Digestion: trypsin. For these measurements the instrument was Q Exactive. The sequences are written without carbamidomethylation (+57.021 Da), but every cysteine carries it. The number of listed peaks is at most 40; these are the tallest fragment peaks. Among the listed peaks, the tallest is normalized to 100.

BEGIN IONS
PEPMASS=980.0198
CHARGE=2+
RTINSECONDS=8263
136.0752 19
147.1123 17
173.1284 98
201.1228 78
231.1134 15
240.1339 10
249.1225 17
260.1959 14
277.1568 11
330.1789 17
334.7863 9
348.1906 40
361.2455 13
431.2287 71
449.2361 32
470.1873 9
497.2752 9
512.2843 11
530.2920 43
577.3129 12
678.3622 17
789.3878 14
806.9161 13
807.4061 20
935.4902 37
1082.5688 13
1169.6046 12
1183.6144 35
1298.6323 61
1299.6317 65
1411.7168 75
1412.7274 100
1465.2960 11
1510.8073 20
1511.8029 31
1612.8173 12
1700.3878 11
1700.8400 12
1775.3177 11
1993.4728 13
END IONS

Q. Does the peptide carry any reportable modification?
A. No, there is none to report.

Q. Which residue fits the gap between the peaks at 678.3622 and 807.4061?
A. The gap is 129.0439, which matches glutamate (E), residue mass 129.0426.

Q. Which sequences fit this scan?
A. SLFTVLDTFKETTDTIK (firm, 99%)

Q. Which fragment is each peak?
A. 147.1123 (y1), 260.1959 (y2), 361.2455 (y3), 577.3129 (y5), 678.3622 (y6), 807.4061 (y7), 935.4902 (y8), 1082.5688 (y9), 1183.6144 (y10), 1298.6323 (y11), 1411.7168 (y12), 1510.8073 (y13), 201.1228 (b2), 348.1906 (b3), 449.2361 (b4), 789.3878 (y7-18), 330.1789 (b3-18), 431.2287 (b4-18), 530.2920 (b5-18), 173.1284 (a2), 231.1134 (int. FT-18), 249.1225 (int. FT), 1299.6317 (y11 isotope), 1412.7274 (y12 isotope), 1511.8029 (y13 isotope)

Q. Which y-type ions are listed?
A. y1, y2, y3, y5, y6, y7, y8, y9, y10, y11, y12 and y13.

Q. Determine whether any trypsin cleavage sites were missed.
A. 1 altogether: after K10.

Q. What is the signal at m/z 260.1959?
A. That peak, m/z 260.1959, is y2: the last 2 residues (IK), charge 1+.